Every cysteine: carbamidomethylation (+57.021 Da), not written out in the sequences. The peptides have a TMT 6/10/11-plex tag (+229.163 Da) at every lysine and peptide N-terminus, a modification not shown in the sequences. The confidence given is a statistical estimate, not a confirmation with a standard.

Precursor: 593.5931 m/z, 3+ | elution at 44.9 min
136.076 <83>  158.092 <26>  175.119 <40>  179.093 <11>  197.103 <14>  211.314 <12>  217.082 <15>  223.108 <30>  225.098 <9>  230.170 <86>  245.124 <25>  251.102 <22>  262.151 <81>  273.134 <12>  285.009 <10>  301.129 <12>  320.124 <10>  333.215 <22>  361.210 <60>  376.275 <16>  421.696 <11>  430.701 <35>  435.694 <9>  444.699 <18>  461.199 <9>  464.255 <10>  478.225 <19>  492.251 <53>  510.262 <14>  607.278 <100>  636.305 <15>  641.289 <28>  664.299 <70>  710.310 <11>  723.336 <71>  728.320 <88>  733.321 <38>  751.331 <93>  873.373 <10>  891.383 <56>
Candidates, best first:
- MMN[+0.9840]GSHYSYSESR (99%)
PTMs: deamidation on N3 | Calculated monoisotopic mass: 1777.7603 Da | Precursor mass error: -1.6 ppm | Bond coverage: 11 of 12 | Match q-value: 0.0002 | Protein: Parkinson disease protein 7 homolog (Park7, Q99LX0) | Location: 133-145 | Protein's organism: Mus musculus | Neutral mass: 1777.757 Da | Stretches of unproven order: S10-E11
Identified fragments:
Imm-Y	136.076
y1-NH3	158.092
y1	175.119
internal-SH-CO	197.103
internal-SE	217.082
internal-YS-CO	223.108
internal-SH	225.098
whole tag	230.170
y2-NH3	245.124
internal-YS	251.102
y2	262.151
internal-HY-CO	273.134
internal-HY	301.129
a1	333.215
b1	361.210
b6-H2O^2+	435.694
b6^2+	444.699
y4-NH3	461.199
a2	464.255
y4	478.225
b2	492.251
b3	607.278
a4	636.305
y5	641.289
b4	664.299
y6-H2O	710.310
a5	723.336
y6	728.320
b5-H2O	733.321
b5	751.331
y7-H2O	873.373
y7	891.383

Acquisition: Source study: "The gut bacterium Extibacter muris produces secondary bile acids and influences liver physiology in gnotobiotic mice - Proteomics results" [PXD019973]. The material is from Mus musculus. Mice were colonized from birth with the minimal microbiota Oligo-MM with or without Extibacter muris and fed a low-fat or high-fat diet for eight weeks. Liver proteomes were measured by TMT-labelled untargeted proteomics to assess the effect of E. muris colonization. Conditions of this sample: material: liver. The protease used was trypsin. Mass spectrometer: Q Exactive HF.